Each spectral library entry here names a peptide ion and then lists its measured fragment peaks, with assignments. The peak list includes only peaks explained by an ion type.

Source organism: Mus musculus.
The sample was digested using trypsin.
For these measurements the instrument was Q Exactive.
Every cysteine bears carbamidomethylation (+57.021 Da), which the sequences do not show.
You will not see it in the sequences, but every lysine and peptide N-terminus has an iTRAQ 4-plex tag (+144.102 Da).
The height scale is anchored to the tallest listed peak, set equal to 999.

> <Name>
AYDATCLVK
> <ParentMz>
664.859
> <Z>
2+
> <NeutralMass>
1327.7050
291.21	999 "y1"
494.24	819 "b3"
390.28	505 "y2"
216.15	351 "b1"
145.11	306 "cleaved tag"
835.48	292 "y6"
565.27	263 "b4"
188.15	252 "a1"
503.37	210 "y3"
764.45	191 "y5"
826.35	161 "b6"
950.51	157 "y7"
1113.57	155 "y8"
648.31	151 "b5-H2O"
379.21	125 "b2"
939.44	76 "b7"
798.36	66 "a6"
808.34	62 "b6-H2O"
262.08	59 "internal-TC"
350.13	55 "internal-YDA"
133.04	54 "C(cam) immonium"
333.12	52 "internal-ATC"
315.11	51 "internal-ATC-H2O"
351.21	49 "a2"
274.12	48 "internal-CL"
375.17	47 "internal-TCL"
246.13	45 "internal-CL-CO"
136.08	39 "Y immonium"
446.21	32 "internal-ATCL"
655.86	32 "p-H2O(2+)"
1038.50	31 "b8"
817.47	29 "y6-H2O"
279.10	28 "internal-YD"
646.37	22 "y4-NH3"
448.15	20 "internal-DATC"
270.11	19 "internal-DAT-H2O"
451.18	18 "internal-YDAT"
537.28	18 "a4"
373.19	17 "internal-CLV"
911.44	17 "a7"
288.12	17 "internal-DAT"
1095.56	16 "y8-H2O"
932.50	14 "y7-H2O"
274.19	13 "y1-NH3"
187.07	13 "internal-DA"
//
How sure: 0.99

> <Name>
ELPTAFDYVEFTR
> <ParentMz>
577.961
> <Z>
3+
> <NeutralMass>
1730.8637
120.08	999 "F immonium"
136.08	802 "Y immonium"
552.28	618 "y4"
387.24	463 "b2"
651.35	440 "y5"
814.41	324 "y6"
567.33	320 "b4-H2O"
918.47	280 "b7"
423.23	278 "y3"
929.43	257 "y7"
656.37	253 "b5"
175.12	209 "y1"
585.34	203 "b4"
274.15	166 "b1"
638.36	154 "b5-H2O"
263.10	120 "internal-FD"
259.14	113 "y2-NH3"
251.10	106 "internal-DY-CO"
145.11	104 "cleaved tag"
158.09	88 "y1-NH3"
235.14	87 "internal-YV-CO"
534.27	86 "y4-H2O"
532.24	86 "internal-PTAFD"
249.12	86 "internal-FT"
276.17	77 "y2"
229.12	59 "internal-VE"
628.38	55 "a5"
1076.50	54 "y8"
406.21	52 "y3-NH3"
102.06	52 "E immonium"
201.12	48 "internal-VE-CO"
359.24	44 "a2"
246.16	42 "a1"
279.10	41 "internal-DY"
334.14	37 "internal-AFD"
277.12	33 "internal-EF"
183.15	31 "internal-LP-CO"
231.11	31 "internal-FT-H2O"
803.44	31 "b6"
235.11	30 "internal-FD-CO"
211.14	30 "internal-LP"
535.25	28 "y4-NH3"
378.17	28 "internal-DYV"
263.14	27 "internal-YV"
484.29	27 "b3"
//
How sure: 0.99

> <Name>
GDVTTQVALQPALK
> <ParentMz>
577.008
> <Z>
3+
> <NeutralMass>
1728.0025
572.39	999 "y4"
291.21	748 "y1"
746.38	696 "b6"
404.30	328 "y2"
475.34	237 "y3"
916.49	236 "b8"
845.45	229 "b7"
416.23	204 "b3"
683.42	193 "y5-NH3"
728.37	192 "b6-H2O"
600.31	163 "b5-H2O"
517.27	157 "b4"
145.11	147 "cleaved tag"
499.26	127 "b4-H2O"
618.32	110 "b5"
317.16	108 "b2"
286.70	104 "y4(2+)"
169.10	89 "internal-PA"
101.07	80 "Q immonium"
718.39	68 "a6"
157.13	67 "internal-AL-CO"
242.15	60 "internal-LQ"
141.10	48 "internal-PA-CO"
813.53	44 "y6"
212.10	42 "internal-TQ-H2O"
185.13	41 "internal-AL"
884.57	41 "y7"
230.11	40 "internal-TQ"
700.45	29 "y5"
817.46	29 "a7"
388.23	26 "a3"
//
How sure: 0.99

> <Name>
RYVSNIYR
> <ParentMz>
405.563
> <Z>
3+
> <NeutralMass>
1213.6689
175.12	999 "y1"
136.08	934 "Y immonium"
338.18	620 "y2"
145.11	382 "cleaved tag"
158.09	339 "y1-NH3"
447.25	328 "b2-NH3"
764.42	291 "b5"
321.16	288 "y2-NH3"
151.11	284 "b1(2+)"
451.27	251 "y3"
382.71	226 "b5(2+)"
232.64	209 "b2(2+)"
565.31	161 "y4"
652.34	156 "y5"
632.37	114 "b4-H2O"
546.32	108 "b3-NH3"
548.28	105 "y4-NH3"
535.35	103 "a3"
736.42	103 "a5"
325.69	101 "b4(2+)"
112.09	97 "R-NH3 immonium"
635.31	91 "y5-NH3"
373.71	74 "b5-H2O(2+)"
464.27	73 "b2"
436.28	72 "a2"
563.34	71 "b3"
301.21	65 "b1"
282.17	62 "b3(2+)"
316.68	59 "b4-H2O(2+)"
747.39	53 "b5-NH3"
399.89	43 "p-NH3(3+)"
//
How sure: 0.99

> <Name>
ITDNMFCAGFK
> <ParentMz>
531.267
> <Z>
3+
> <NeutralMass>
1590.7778
120.08	999 "F immonium"
291.21	963 "y1"
588.31	822 "b4"
145.11	625 "cleaved tag"
258.19	490 "b1"
495.30	397 "y3"
719.35	384 "b5"
566.34	305 "y4"
133.04	228 "C(cam) immonium"
230.20	186 "a1"
438.28	180 "y2"
104.05	170 "M immonium"
726.37	169 "y5"
474.27	168 "b3"
691.36	138 "a5"
359.24	72 "b2"
549.32	66 "y4-NH3"
289.10	52 "internal-CAG"
//
How sure: 0.99